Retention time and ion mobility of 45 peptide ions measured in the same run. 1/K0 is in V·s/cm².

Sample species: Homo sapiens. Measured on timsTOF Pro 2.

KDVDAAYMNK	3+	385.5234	7.1	0.714
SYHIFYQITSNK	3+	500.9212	20.1	0.752
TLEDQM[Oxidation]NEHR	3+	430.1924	4.9	0.688
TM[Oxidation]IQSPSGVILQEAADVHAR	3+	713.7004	25.7	0.932
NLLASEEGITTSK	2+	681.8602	18.0	0.935
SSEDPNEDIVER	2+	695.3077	10.7	0.906
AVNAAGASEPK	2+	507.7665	5.3	0.787
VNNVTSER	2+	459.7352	4.9	0.763
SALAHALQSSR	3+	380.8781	9.1	0.693
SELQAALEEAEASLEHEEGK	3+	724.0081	35.2	0.926
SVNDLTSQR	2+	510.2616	8.2	0.803
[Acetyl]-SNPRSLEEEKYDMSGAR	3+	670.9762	14.6	0.861
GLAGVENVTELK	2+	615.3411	20.7	0.939
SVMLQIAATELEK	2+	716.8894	30.1	0.952
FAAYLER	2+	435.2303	14.9	0.747
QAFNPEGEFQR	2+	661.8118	18.7	0.918
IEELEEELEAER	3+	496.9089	23.1	0.783
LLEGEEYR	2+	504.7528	11.5	0.828
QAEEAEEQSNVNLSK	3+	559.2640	9.2	0.819
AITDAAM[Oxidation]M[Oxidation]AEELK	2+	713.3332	18.0	0.956
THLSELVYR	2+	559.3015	14.1	0.859
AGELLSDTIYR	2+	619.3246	22.7	0.875
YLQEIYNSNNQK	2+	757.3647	14.2	0.987
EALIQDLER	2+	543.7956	22.4	0.822
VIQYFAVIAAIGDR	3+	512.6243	36.2	0.800
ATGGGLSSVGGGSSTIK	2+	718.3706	11.5	0.945
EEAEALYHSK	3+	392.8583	7.6	0.713
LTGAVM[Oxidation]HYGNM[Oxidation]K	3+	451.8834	6.5	0.751
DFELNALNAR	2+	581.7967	25.2	0.860
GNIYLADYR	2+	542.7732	18.4	0.835
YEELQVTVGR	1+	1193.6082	17.4	1.462
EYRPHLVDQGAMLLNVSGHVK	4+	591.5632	23.2	0.890
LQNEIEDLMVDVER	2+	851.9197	34.9	1.029
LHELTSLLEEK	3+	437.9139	21.7	0.695
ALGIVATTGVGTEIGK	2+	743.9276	23.4	1.008
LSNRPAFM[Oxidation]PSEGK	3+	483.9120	8.2	0.770
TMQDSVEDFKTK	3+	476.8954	12.9	0.767
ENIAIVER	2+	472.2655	12.5	0.788
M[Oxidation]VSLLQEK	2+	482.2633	13.1	0.804
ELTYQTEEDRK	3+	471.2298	7.5	0.750
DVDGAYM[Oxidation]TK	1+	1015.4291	7.0	1.340
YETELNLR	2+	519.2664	15.7	0.843
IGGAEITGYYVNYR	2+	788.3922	24.1	1.005
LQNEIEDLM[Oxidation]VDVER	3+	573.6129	27.6	0.820
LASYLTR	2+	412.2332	10.6	0.746